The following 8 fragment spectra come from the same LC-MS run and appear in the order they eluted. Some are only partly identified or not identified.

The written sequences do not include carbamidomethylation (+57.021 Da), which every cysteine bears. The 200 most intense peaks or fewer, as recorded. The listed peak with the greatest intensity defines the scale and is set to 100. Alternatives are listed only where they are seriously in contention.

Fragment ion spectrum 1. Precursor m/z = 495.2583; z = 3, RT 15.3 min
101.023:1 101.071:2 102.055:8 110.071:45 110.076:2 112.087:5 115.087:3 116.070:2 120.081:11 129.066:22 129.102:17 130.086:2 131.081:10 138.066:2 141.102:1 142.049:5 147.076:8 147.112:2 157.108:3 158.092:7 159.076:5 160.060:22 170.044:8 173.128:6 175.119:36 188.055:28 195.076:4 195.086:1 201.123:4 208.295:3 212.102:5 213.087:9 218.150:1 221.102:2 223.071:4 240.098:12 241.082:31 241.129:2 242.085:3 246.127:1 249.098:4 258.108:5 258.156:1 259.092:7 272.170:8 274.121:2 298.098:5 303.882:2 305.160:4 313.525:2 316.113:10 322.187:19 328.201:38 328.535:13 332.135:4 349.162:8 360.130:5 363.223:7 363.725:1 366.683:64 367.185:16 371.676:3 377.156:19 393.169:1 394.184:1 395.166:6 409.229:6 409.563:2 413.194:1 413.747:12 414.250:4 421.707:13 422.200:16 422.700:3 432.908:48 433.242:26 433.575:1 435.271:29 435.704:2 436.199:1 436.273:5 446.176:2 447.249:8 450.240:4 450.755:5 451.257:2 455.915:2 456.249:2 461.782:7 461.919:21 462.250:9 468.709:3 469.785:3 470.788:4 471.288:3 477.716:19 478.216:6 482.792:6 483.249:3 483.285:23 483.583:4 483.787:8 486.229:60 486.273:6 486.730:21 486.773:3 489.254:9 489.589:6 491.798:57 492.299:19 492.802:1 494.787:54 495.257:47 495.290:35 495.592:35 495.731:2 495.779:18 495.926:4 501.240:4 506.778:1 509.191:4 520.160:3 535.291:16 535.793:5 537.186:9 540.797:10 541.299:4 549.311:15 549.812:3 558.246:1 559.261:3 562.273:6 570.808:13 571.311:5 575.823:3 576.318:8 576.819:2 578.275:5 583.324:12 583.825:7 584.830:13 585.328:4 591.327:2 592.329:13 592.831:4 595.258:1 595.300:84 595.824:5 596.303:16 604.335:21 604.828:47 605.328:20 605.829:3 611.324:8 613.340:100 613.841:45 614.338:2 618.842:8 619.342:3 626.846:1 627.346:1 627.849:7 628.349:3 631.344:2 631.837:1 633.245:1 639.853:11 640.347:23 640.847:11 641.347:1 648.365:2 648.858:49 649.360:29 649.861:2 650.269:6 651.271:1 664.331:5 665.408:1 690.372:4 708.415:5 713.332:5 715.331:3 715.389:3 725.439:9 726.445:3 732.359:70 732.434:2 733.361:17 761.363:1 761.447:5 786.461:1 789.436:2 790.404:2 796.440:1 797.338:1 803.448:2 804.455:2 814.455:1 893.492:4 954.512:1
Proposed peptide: not identified
Measured neutral mass: 1482.753 Da

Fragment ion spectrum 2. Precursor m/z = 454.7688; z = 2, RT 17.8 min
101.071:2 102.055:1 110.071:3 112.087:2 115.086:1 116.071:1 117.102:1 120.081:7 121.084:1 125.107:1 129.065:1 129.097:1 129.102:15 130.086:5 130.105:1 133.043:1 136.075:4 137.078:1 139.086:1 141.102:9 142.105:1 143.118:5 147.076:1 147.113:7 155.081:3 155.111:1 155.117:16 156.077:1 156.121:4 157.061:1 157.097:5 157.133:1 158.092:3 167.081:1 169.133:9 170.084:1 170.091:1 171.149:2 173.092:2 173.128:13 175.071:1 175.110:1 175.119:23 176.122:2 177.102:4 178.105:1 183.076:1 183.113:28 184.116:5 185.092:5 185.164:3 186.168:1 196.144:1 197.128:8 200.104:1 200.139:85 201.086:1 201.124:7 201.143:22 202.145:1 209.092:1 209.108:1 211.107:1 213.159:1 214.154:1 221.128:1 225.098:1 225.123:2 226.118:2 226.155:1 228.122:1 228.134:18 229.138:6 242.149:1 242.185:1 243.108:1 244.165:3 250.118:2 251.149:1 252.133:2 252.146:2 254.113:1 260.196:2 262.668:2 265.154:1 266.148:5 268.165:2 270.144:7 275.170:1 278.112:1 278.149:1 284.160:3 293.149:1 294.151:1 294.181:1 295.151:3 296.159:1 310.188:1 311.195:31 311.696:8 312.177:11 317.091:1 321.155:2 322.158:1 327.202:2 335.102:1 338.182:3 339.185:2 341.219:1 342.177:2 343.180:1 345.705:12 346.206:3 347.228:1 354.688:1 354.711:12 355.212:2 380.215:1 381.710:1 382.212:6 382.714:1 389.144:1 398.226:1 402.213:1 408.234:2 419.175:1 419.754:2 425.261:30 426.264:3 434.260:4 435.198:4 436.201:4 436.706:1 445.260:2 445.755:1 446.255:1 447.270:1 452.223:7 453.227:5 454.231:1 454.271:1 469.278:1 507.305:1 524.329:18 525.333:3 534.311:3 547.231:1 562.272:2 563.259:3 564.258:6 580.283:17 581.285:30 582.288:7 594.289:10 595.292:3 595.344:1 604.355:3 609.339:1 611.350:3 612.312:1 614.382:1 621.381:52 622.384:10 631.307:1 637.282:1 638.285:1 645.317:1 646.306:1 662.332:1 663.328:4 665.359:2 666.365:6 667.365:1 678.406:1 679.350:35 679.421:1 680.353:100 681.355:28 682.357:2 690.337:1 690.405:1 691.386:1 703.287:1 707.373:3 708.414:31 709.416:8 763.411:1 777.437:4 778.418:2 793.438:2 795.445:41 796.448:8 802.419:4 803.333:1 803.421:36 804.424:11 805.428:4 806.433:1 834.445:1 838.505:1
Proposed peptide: LSSPVLHR
Conf.: confident, 98%
Formula: C40H69N13O11
Precursor mass error: -1.0 ppm
Share of listed intensity explained: 36%
Cleavages seen: 7 of 7
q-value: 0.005
Measured neutral mass: 907.523 Da
Interpreted peaks: 175.119 y1+, 312.177 y2+, 425.261 y3+, 524.329 y4+, 262.668 y4++, 621.381 y5+, 311.195 y5++, 708.414 y6+, 354.711 y6++, 795.445 y7+, 398.226 y7++, 201.124 b2+, 158.092 y1-NH3+, 295.151 y2-NH3+, 408.234 y3-NH3+, 507.305 y4-NH3+, 604.355 y5-NH3+, 690.405 y6-H2O+, 691.386 y6-NH3+, 345.705 y6-H2O++, 777.437 y7-H2O+, 778.418 y7-NH3+, 183.113 b2-H2O+, 270.144 b3-H2O+, 173.128 a2+, 266.148 internal-SPV-H2O, 284.160 internal-SPV, 447.270 internal-PVLH, 110.071 Imm-H, 112.087 Imm-R-NH3, 176.122 y1+ isotope, 184.116 b2-H2O+ isotope, 311.696 y5++ isotope, 346.206 y6-H2O++ isotope, 355.212 y6++ isotope, 426.264 y3+ isotope, 525.333 y4+ isotope, 622.384 y5+ isotope, 709.416 y6+ isotope, 796.448 y7+ isotope
Probably co-isolated: NIVQNYR (2+, m/z 453.74): 228.134 b2+, 327.202 b3+, 338.182 y2+, 452.223 y3+, 580.283 y4+, 679.350 y5+

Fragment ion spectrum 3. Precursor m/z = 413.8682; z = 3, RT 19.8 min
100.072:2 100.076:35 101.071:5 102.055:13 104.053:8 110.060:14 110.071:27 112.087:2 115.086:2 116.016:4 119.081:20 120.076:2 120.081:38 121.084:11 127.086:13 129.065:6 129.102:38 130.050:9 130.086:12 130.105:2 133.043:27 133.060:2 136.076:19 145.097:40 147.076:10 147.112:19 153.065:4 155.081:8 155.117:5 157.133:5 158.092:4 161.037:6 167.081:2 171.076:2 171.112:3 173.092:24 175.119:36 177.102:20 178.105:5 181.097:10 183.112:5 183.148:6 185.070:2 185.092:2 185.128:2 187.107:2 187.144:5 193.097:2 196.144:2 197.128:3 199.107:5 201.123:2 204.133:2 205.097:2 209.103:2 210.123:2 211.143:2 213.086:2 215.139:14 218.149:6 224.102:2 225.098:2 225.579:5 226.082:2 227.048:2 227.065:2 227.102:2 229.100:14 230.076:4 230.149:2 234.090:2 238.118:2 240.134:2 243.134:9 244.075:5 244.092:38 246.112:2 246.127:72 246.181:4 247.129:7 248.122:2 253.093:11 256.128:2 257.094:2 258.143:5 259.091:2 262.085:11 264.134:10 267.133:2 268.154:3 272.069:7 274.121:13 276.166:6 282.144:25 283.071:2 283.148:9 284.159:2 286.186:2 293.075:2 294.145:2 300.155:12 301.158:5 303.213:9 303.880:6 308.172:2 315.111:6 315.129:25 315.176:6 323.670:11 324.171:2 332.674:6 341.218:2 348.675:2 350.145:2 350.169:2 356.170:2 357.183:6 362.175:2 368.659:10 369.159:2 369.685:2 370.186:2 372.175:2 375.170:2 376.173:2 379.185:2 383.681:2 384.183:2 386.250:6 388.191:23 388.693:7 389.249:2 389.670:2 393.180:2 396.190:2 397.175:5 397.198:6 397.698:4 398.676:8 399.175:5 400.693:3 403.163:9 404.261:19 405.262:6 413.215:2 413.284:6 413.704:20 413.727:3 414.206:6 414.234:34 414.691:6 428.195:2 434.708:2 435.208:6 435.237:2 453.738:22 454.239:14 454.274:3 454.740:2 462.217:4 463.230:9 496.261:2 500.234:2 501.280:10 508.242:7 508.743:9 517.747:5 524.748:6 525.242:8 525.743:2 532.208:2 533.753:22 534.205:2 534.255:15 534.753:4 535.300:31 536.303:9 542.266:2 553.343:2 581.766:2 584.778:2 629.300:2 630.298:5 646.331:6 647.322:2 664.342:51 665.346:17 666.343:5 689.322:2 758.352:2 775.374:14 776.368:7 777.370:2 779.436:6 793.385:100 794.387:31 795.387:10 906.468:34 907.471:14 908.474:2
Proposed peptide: unassigned
Measured neutral mass: 1238.583 Da

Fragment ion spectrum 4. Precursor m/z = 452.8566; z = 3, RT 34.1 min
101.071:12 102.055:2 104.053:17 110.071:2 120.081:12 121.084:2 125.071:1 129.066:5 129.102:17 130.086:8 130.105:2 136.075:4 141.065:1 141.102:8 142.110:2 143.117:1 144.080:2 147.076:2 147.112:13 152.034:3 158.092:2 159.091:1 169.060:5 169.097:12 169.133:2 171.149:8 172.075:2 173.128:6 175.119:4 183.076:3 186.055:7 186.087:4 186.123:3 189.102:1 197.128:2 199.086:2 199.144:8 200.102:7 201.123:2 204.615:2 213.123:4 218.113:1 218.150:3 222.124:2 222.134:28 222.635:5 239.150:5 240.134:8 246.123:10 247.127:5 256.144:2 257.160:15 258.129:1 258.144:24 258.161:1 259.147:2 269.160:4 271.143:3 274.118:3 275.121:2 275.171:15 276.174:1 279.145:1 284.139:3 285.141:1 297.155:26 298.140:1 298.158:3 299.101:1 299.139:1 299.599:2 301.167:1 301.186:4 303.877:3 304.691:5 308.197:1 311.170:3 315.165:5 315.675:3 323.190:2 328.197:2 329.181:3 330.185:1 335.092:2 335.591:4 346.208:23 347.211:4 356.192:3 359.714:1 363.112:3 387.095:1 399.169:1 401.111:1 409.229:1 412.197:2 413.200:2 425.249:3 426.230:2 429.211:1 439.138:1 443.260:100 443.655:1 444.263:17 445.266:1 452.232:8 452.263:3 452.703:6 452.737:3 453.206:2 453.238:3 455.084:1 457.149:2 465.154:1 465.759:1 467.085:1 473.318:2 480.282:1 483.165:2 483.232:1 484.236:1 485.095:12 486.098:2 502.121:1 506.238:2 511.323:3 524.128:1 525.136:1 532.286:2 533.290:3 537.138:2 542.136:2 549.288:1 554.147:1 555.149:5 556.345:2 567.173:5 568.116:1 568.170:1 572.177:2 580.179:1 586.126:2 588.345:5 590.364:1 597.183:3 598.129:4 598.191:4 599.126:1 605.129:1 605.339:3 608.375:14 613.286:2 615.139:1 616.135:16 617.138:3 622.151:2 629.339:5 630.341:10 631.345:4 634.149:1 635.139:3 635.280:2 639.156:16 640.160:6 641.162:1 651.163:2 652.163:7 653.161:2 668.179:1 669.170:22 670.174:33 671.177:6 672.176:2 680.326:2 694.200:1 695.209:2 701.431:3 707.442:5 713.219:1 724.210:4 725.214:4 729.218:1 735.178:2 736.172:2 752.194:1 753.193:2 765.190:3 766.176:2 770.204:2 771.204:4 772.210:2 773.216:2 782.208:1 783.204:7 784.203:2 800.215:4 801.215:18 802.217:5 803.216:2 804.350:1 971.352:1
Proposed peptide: unknown
Measured neutral mass: 1355.548 Da

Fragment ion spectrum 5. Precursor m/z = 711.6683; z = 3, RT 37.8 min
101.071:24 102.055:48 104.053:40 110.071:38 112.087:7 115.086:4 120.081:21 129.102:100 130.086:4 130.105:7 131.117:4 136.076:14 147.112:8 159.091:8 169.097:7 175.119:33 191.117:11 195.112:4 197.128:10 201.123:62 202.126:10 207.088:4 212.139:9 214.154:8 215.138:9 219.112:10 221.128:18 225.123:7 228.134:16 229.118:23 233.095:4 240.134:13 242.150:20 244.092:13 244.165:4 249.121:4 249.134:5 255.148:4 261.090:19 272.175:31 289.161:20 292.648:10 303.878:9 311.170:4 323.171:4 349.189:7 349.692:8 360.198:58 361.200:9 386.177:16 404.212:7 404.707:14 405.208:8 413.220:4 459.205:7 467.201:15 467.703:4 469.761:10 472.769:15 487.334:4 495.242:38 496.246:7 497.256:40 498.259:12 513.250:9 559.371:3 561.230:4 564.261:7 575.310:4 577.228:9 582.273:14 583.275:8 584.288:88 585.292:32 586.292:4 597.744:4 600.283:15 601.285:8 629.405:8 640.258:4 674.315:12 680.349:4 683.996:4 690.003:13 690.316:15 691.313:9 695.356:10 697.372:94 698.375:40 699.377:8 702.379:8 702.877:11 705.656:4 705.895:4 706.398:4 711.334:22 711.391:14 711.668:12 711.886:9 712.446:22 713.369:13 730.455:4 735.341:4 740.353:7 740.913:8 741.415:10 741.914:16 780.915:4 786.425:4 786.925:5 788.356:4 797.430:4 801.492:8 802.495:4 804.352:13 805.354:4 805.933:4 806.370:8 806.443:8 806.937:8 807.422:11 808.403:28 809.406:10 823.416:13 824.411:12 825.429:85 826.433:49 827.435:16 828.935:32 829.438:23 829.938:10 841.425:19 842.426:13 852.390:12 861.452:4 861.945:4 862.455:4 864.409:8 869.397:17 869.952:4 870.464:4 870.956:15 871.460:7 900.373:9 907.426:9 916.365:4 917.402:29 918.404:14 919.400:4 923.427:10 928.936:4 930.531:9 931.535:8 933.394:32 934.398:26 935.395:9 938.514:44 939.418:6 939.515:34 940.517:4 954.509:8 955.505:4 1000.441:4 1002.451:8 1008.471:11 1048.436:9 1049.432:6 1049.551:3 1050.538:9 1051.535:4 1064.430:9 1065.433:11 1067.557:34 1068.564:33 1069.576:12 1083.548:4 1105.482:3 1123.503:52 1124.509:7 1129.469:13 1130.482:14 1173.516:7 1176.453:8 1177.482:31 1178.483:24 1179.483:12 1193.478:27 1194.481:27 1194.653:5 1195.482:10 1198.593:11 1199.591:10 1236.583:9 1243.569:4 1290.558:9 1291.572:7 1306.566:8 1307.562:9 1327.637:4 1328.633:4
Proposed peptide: no confident match
Measured neutral mass: 2131.983 Da

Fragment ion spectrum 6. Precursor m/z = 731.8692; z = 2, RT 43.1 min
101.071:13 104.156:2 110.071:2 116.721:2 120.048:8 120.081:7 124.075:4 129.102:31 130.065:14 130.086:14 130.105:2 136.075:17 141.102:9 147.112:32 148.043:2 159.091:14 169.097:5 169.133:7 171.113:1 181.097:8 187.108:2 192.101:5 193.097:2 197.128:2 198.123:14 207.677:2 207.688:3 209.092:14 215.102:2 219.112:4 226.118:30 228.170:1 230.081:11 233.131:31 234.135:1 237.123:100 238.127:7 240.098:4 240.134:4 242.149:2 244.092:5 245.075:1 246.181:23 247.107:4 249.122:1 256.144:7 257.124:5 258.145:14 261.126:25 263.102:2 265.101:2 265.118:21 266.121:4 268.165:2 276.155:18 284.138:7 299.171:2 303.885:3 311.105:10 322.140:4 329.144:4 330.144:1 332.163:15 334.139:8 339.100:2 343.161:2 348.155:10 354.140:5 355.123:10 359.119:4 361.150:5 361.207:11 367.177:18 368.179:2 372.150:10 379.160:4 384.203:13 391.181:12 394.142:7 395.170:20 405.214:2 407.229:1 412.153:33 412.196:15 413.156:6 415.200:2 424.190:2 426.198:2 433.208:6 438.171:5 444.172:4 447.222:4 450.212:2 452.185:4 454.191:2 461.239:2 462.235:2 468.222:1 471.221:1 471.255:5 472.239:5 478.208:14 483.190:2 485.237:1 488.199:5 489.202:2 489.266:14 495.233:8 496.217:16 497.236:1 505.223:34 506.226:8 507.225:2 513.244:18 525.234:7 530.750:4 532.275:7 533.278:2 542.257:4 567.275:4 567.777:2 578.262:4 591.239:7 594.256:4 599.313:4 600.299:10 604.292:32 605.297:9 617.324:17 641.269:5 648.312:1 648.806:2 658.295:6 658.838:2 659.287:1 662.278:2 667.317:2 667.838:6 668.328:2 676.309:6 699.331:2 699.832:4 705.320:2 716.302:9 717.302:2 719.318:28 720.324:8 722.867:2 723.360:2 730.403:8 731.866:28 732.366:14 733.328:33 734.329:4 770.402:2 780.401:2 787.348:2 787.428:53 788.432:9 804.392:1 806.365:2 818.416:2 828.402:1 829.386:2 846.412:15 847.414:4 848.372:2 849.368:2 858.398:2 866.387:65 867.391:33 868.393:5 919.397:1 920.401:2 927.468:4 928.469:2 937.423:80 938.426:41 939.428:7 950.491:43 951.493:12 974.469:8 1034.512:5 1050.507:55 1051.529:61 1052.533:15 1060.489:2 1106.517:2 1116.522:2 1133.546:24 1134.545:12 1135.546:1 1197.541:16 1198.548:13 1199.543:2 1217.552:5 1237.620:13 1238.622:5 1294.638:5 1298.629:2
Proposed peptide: none found
Measured neutral mass: 1461.724 Da
Seems to contain ions of: TYM[Oxidation]LAFDVNDEK (2+, m/z 731.33): 147.112 y1+, 265.118 b2+, 276.155 y2+, 391.181 y3+, 412.153 b3+, 505.223 y4+, 604.292 y5+, 719.318 y6+, 866.387 y7+, 937.423 y8+, 1050.507 y9+, 1197.541 y10+

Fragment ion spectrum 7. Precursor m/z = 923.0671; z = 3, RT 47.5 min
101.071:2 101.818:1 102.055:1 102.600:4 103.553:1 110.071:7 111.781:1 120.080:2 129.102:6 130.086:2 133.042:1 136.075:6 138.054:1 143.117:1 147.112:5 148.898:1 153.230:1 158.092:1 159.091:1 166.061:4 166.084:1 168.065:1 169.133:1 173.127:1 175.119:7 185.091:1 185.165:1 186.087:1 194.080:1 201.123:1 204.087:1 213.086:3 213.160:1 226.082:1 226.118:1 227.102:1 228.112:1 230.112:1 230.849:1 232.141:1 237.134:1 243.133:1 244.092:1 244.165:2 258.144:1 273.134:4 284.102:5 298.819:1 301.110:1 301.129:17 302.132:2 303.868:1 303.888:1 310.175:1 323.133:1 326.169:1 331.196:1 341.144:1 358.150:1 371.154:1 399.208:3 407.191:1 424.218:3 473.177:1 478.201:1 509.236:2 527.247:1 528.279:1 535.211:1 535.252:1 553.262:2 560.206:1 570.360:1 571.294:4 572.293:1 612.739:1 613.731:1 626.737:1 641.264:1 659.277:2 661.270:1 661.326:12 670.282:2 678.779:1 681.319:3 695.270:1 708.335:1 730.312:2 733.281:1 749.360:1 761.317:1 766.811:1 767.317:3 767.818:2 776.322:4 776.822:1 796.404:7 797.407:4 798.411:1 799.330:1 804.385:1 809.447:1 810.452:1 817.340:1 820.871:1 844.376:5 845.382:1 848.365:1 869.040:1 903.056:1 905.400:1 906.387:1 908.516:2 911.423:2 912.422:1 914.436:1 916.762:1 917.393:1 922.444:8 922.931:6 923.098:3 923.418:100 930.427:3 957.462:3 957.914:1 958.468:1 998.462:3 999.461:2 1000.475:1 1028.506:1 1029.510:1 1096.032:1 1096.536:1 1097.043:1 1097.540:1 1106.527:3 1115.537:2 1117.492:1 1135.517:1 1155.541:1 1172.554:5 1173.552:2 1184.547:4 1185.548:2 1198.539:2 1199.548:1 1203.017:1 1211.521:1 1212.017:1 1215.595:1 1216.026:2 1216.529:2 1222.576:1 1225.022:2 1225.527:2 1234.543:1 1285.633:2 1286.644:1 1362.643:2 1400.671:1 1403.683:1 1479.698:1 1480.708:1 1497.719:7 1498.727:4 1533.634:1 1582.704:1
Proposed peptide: unidentified
Measured neutral mass: 2766.179 Da

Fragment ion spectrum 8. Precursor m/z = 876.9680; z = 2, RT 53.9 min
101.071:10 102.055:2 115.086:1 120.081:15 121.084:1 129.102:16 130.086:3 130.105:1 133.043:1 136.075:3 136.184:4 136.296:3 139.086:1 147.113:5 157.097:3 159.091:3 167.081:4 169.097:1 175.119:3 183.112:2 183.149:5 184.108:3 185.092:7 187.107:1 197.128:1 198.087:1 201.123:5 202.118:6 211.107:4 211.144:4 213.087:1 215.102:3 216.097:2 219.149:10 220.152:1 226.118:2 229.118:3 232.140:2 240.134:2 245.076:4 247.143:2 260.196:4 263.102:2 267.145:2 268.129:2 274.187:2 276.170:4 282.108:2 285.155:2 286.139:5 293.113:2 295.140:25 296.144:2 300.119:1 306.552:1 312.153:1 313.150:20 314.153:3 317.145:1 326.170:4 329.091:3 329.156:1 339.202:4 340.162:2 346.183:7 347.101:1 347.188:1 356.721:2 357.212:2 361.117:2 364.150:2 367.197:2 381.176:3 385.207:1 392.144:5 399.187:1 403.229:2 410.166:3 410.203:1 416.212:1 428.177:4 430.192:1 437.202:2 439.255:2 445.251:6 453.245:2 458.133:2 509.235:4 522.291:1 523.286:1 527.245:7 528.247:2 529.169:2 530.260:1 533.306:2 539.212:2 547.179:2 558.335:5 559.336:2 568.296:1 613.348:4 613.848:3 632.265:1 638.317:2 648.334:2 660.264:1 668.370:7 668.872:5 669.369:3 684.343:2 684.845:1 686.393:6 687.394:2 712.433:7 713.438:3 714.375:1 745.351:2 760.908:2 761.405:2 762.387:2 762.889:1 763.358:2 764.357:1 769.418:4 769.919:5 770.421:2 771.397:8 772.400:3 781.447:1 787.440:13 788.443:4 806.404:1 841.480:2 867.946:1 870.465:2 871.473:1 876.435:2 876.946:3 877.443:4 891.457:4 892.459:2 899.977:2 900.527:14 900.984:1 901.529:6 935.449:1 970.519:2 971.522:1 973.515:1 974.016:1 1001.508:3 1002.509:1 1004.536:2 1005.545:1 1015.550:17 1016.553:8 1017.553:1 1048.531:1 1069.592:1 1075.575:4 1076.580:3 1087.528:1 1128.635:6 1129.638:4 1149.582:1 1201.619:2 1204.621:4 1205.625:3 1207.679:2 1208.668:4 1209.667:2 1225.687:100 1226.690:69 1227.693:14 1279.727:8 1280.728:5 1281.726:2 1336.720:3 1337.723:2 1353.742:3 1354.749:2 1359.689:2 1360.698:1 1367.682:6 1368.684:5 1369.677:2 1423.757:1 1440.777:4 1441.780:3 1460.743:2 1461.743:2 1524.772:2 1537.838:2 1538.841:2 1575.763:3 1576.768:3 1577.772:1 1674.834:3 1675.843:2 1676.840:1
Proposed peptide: no peptide assigned
Measured neutral mass: 1751.921 Da
Seems to contain ions of: EVGVYEALKDDSWLK (2+, m/z 876.45): 147.113 y1+, 229.118 b2+, 260.196 y2+, 286.139 b3+, 385.207 b4+, 533.306 y4+, 648.334 y5+, 763.358 y6+, 891.457 y7+, 1004.536 y8+, 1075.575 y9+, 1204.621 y10+, 1367.682 y11+

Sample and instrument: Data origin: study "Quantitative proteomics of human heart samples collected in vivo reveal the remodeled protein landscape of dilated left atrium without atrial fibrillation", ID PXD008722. The sample material stems from Homo sapiens. Recorded for this sample: material: right atrium biopsy; clinical group: mitral valve regurgitation; fraction: 3. The protein sample was treated with trypsin for digestion. Setup: Q Exactive, HCD.